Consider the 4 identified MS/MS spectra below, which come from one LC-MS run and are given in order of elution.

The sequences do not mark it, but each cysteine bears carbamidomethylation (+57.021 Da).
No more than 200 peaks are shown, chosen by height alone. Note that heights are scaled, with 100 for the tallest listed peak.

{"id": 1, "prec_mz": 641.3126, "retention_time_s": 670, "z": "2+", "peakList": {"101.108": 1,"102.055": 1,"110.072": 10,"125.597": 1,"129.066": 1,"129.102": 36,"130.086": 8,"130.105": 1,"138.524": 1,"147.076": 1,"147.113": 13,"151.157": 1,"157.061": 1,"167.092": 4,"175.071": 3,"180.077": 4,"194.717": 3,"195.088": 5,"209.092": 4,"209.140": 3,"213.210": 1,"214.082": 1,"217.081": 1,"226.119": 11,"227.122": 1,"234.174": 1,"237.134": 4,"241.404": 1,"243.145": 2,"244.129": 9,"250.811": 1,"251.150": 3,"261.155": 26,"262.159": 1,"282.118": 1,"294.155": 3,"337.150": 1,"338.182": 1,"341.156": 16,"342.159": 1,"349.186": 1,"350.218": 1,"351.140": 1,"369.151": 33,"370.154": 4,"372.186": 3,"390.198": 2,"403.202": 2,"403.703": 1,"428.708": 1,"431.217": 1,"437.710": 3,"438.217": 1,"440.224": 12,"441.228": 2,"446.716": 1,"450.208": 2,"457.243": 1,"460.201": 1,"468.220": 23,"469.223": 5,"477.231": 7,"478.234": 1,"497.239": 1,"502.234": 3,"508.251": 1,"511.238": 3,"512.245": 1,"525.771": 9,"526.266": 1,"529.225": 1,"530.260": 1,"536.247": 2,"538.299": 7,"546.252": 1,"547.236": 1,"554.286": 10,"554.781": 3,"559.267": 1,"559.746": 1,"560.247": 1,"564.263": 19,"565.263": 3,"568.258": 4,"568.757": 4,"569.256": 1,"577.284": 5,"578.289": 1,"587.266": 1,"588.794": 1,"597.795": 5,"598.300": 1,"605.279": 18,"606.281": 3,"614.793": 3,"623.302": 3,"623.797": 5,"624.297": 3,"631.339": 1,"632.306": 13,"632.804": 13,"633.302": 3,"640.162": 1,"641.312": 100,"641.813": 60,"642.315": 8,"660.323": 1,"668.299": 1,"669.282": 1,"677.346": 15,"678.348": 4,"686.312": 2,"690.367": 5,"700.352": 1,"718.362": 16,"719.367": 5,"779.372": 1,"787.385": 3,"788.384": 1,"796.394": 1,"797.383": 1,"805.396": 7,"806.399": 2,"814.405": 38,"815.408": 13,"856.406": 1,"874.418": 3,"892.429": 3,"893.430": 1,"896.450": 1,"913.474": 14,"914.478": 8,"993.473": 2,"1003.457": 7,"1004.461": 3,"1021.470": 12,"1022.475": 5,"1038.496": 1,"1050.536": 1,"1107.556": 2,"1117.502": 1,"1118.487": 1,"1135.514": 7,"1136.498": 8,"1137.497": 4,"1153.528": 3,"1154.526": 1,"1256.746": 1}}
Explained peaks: y1 +K at 147.113; y2 +N at 261.155; y3 +E at 390.198; y4 +S at 477.231; y5 +S at 564.263; y6 +L at 677.346; y7 +H at 814.405; y8 +V at 913.474; y8^2 at 457.243; y9 +H at 1050.536; y9^2 at 525.771; y10 +G at 1107.556; y10^2 at 554.286; y11^2 +S at 597.795; b2 +SS at 175.071; b4 +GH at 369.151; b5 +V at 468.220; b6 +H at 605.279; b7 +L at 718.362; b8 +S at 805.396; b8^2 at 403.202; b9 +S at 892.429; b9^2 at 446.716; b10 +E at 1021.470; b10^2 at 511.238; b11 +N at 1135.514; b11^2 at 568.258; y1-18 at 129.102; y1-17 at 130.086; y2-18 at 243.145; y2-17 at 244.129; y3-18 at 372.186; y4-17 at 460.201; y5-18 at 546.252; y5-17 at 547.236; y6-17 at 660.323; y7-18 at 796.394; y7-17 at 797.383; y8-17 at 896.450; y11-18^2 at 588.794; b2-18 at 157.061; b3-18 at 214.082; b4-18 at 351.140; b5-18 at 450.208; b6-18 at 587.266; b7-18 at 700.352; b8-18 at 787.385; b9-18 at 874.418; b9-18^2 at 437.710; b10-18 at 1003.457; b10-18^2 at 502.234; b11-18 at 1117.502; b11-17 at 1118.487; b11-17^2 at 559.746; a2 at 147.076; a4 at 341.156; a5 at 440.224; a6 at 577.284; a7 at 690.367; a10 at 993.473; parent-18^2 at 632.306; parent-17^2 at 632.804; parent^2 at 641.312; internal-GH-28 at 167.092; internal-GH at 195.088; internal-HV-28 at 209.140; internal-SE at 217.081; internal-HV at 237.134; internal-HL at 251.150; internal-SGH at 282.118; internal-GHV at 294.155; internal-HLS at 338.182; internal-VHL at 350.218; internal-GHVH at 431.217; imm. K at 101.108; imm. E at 102.055; imm. H at 110.072; y1-18 iso1 at 130.105; y2 iso1 at 262.159; a4 iso1 at 342.159; b4 iso1 at 370.154; b8^2 iso1 at 403.703; a5 iso1 at 441.228; b5 iso1 at 469.223; y4 iso1 at 478.234; b11-17^2 iso1 at 560.247; y5 iso1 at 565.263; b11^2 iso1 at 568.757; b11^2 iso2 at 569.256; a6 iso1 at 578.289; y11^2 iso1 at 598.300; b6 iso1 at 606.281; parent-17^2 iso1 at 633.302; parent^2 iso1 at 641.813; parent^2 iso2 at 642.315; y6 iso1 at 678.348; b7 iso1 at 719.367; b8-18 iso1 at 788.384; b8 iso1 at 806.399; y7 iso1 at 815.408; b9 iso1 at 893.430; y8 iso1 at 914.478; b10-18 iso1 at 1004.461; b10 iso1 at 1022.475
Best hit: SSGHVHLSSENK
Assignment confidence: 99%
Mods: none
Source protein: Complement C5 (C5, P01031)
Position in protein: 67-78

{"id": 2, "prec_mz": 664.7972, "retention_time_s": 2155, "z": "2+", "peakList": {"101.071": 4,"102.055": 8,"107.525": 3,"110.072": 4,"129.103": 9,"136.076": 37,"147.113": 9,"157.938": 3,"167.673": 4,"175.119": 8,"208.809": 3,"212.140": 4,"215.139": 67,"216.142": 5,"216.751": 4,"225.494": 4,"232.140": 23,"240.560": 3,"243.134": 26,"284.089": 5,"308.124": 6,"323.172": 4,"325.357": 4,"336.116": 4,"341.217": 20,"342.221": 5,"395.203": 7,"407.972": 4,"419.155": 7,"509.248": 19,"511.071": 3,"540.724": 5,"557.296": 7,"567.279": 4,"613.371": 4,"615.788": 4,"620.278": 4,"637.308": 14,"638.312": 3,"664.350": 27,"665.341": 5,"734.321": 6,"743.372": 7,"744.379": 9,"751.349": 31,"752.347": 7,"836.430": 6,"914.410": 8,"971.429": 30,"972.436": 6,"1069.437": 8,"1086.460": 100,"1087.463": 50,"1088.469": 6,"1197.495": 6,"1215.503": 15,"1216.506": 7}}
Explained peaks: y1 +R at 175.119; y2 +G at 232.140; y3 +Y at 395.203; y4 +N at 509.248; y5 +Q at 637.308; y6 +N at 751.349; y7 +Y at 914.410; y8 +G at 971.429; y9 +N[Deamidated] at 1086.460; y10 +E at 1215.503; b2 +LE at 243.134; y5-17 at 620.278; y6-17 at 734.321; y9-17 at 1069.437; y10-18 at 1197.495; a2 at 215.139; internal-N[Deamidated]GY at 336.116; imm. Q at 101.071; imm. E at 102.055; imm. Y at 136.076; a2 iso1 at 216.142; y5 iso1 at 638.312; y6 iso1 at 752.347; y8 iso1 at 972.436; y9 iso1 at 1087.463; y9 iso2 at 1088.469; y10 iso1 at 1216.506
Best hit: LEN[Deamidated]GYNQNYGR
Assignment confidence: 99%
Mods: deamidation on N3

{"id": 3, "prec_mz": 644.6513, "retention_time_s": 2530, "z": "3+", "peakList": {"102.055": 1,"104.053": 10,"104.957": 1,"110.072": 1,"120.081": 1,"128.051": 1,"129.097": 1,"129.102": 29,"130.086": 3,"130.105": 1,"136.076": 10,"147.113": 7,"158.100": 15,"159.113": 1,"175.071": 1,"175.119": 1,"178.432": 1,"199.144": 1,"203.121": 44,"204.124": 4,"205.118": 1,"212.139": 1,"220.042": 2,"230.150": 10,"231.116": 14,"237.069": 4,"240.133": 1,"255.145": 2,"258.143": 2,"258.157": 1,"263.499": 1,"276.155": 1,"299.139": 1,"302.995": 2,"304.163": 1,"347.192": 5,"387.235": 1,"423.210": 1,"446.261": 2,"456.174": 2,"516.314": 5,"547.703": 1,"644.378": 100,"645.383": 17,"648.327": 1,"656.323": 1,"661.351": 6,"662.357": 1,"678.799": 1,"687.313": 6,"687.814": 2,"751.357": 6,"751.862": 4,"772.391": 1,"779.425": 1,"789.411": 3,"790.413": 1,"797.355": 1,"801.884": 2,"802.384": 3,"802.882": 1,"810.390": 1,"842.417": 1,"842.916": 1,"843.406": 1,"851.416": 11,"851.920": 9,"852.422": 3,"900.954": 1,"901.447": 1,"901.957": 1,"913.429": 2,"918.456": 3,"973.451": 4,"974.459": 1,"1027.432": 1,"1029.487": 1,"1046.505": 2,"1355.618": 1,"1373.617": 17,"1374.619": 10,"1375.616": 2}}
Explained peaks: y1 +K at 147.113; y2 +E at 276.155; y3 +A at 347.192; y4 +V at 446.261; y6 +SQ at 661.351; y7 +Q at 789.411; y8 +E at 918.456; y9 +Q at 1046.505; y12 +PDD at 1373.617; y12^2 at 687.313; y13^2 +K at 751.357; y14^2 +T at 801.884; y15^2 +V at 851.416; y16^2 +V at 900.954; b2 +MV at 231.116; y1-18 at 129.102; y1-17 at 130.086; y2-18 at 258.143; y9-17 at 1029.487; y12-18 at 1355.618; y12-17^2 at 678.799; y15-18^2 at 842.417; a2 at 203.121; internal-VV at 199.144; internal-TK-18 at 212.139; internal-TK at 230.150; internal-PDDQ at 456.174; imm. E at 102.055; imm. M at 104.053; y1-18 iso1 at 130.105; a2 iso1 at 204.124; y6 iso1 at 662.357; y12^2 iso1 at 687.814; y13^2 iso1 at 751.862; y7 iso1 at 790.413; y14^2 iso1 at 802.384; y14^2 iso2 at 802.882; y15-18^2 iso1 at 842.916; y15^2 iso1 at 851.920; y15^2 iso2 at 852.422; y12 iso1 at 1374.619; y12 iso2 at 1375.616
Best hit: MVVTKPDDQEQSQVAEK
Assignment confidence: 99%
Mods: none
Source protein: Inter-alpha-trypsin inhibitor heavy chain H4 (ITIH4, Q14624)
Position in protein: 591-607

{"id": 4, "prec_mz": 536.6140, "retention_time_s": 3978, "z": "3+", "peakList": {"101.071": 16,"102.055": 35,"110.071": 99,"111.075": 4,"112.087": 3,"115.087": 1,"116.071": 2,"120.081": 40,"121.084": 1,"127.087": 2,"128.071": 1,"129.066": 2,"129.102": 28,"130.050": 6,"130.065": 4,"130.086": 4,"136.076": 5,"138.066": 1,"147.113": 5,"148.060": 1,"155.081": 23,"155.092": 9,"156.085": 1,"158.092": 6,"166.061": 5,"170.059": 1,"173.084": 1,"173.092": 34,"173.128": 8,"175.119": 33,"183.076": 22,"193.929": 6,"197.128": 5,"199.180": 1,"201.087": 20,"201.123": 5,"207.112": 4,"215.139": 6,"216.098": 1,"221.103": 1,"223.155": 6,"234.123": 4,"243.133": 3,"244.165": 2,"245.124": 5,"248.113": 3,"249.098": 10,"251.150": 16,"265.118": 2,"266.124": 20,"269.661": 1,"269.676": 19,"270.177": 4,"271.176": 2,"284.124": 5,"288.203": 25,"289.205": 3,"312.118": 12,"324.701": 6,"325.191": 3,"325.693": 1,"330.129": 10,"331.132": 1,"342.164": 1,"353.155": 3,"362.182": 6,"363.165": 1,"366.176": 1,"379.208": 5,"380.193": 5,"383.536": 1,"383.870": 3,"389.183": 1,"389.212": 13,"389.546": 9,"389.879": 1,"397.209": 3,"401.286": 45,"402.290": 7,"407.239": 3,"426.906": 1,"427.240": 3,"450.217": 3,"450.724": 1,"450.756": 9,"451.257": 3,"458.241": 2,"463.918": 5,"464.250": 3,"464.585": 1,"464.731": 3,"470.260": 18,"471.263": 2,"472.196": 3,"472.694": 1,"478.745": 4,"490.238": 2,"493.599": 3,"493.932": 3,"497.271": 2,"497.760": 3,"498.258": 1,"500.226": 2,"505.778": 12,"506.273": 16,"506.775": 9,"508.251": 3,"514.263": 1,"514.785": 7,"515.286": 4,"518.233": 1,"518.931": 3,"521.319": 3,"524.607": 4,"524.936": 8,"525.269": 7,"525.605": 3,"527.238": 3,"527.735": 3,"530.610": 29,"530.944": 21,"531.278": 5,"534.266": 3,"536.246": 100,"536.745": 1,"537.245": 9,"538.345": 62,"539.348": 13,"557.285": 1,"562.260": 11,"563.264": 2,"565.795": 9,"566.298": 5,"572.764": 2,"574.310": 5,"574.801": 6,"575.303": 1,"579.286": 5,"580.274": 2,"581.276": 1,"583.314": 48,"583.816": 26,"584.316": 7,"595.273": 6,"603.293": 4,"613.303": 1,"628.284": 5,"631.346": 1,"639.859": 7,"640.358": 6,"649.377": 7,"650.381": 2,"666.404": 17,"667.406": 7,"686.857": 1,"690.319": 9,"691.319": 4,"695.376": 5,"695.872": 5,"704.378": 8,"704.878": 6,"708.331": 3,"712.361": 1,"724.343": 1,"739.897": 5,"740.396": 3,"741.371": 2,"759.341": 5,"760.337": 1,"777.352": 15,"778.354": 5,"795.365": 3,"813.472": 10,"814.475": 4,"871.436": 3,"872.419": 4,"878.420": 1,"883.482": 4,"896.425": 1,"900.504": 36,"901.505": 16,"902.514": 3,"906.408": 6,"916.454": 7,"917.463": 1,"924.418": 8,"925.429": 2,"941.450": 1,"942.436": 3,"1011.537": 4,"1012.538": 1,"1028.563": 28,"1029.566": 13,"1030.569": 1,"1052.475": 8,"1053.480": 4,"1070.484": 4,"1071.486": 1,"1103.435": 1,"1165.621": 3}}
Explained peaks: y1 +R at 175.119; y2 +L at 288.203; y3 +L at 401.286; y4 +H at 538.345; y4^2 at 269.676; y5 +Q at 666.404; y6 +F at 813.472; y6^2 at 407.239; y7 +S at 900.504; y7^2 at 450.756; y8 +Q at 1028.563; y8^2 at 514.785; y9 +H at 1165.621; y9^2 at 583.314; y10^2 +I at 639.859; y10^3 at 426.906; y11^2 +E at 704.378; y12^2 +A at 739.897; y12^3 at 493.599; b2 +EA at 201.087; b3 +E at 330.129; b5 +IH at 580.274; b6 +Q at 708.331; b7 +S at 795.365; b8 +F at 942.436; b9 +Q at 1070.484; y1-17 at 158.092; y2-17 at 271.176; y4-17 at 521.319; y5-17 at 649.377; y5-17^2 at 325.191; y7-17 at 883.482; y8-17 at 1011.537; y8-18^2 at 505.778; y8-17^2 at 506.273; y9-18^2 at 574.310; y9-17^2 at 574.801; y10-17^2 at 631.346; y11-18^2 at 695.376; b2-18 at 183.076; b3-18 at 312.118; b5-18 at 562.260; b6-18 at 690.319; b7-18 at 777.352; b7-18^2 at 389.183; b8-18 at 924.418; b9-18 at 1052.475; b9-17^2 at 527.238; b10-18^2 at 595.273; a1 at 102.055; a2 at 173.092; parent-18^3 at 530.610; internal-EI-28 at 215.139; internal-QS at 216.098; internal-IH-28 at 223.155; internal-EI at 243.133; internal-IH at 251.150; internal-HQ at 266.124; internal-HQS at 353.155; internal-EIH-18 at 362.182; internal-QSF at 363.165; internal-IHQ at 379.208; internal-EIH at 380.193; internal-HQSF at 500.226; internal-EIHQ at 508.251; imm. Q at 101.071; imm. H at 110.071; imm. R-17 at 112.087; imm. F at 120.081; imm. H iso1 at 111.075; imm. F iso1 at 121.084; y4^2 iso1 at 270.177; y2 iso1 at 289.205; y5-17^2 iso1 at 325.693; b3 iso1 at 331.132; y3 iso1 at 402.290; y7^2 iso1 at 451.257; y12^3 iso1 at 493.932; y8-17^2 iso1 at 506.775; y8^2 iso1 at 515.286; b9-17^2 iso1 at 527.735; parent-18^3 iso1 at 530.944; parent-18^3 iso2 at 531.278; y4 iso1 at 539.348; b5-18 iso1 at 563.264; y9-17^2 iso1 at 575.303; b5 iso1 at 581.276; y9^2 iso1 at 583.816; y9^2 iso2 at 584.316; y10^2 iso1 at 640.358; y5-17 iso1 at 650.381; y5 iso1 at 667.406; b6-18 iso1 at 691.319; y11-18^2 iso1 at 695.872; y11^2 iso1 at 704.878; y12^2 iso1 at 740.396; b7-18 iso1 at 778.354; y6 iso1 at 814.475; y7 iso1 at 901.505; y7 iso2 at 902.514; b8-18 iso1 at 925.429; y8-17 iso1 at 1012.538; y8 iso1 at 1029.566; y8 iso2 at 1030.569; b9-18 iso1 at 1053.480; b9 iso1 at 1071.486
Best hit: EAEIHQSFQHLLR
Assignment confidence: 99%
Mods: none
Source protein: Alpha-1-antichymotrypsin (SERPINA3, P01011)
Position in protein: 112-124

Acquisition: This one is from Homo sapiens. Fragmentation type: HCD.